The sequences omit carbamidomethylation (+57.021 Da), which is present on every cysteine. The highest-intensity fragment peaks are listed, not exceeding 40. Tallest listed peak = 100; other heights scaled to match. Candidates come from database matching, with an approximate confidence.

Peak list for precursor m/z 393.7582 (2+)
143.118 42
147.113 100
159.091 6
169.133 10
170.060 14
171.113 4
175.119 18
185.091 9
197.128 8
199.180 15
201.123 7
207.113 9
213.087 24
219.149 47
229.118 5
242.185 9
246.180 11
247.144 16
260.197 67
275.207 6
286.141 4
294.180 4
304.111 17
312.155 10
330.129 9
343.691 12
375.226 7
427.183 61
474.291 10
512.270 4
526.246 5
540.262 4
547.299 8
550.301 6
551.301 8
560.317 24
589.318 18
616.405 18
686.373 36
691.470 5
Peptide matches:
- GLDLLKK, tentative
- GIDLLKK, tentative
These differ only by I and L, which have the same mass.
Neutral mass: 785.502 Da
Assigned peaks for the first candidate: 147.113 (y1) | 275.207 (y2) | 616.405 (y5) | 171.113 (b2) | 286.141 (b3) | 143.118 (a2)

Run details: The sample material stems from Bos taurus. Sample details: material: anterior pituitary; time: 21 weeks of age. Enzyme: trypsin. Acquisition: HCD on Q Exactive HF.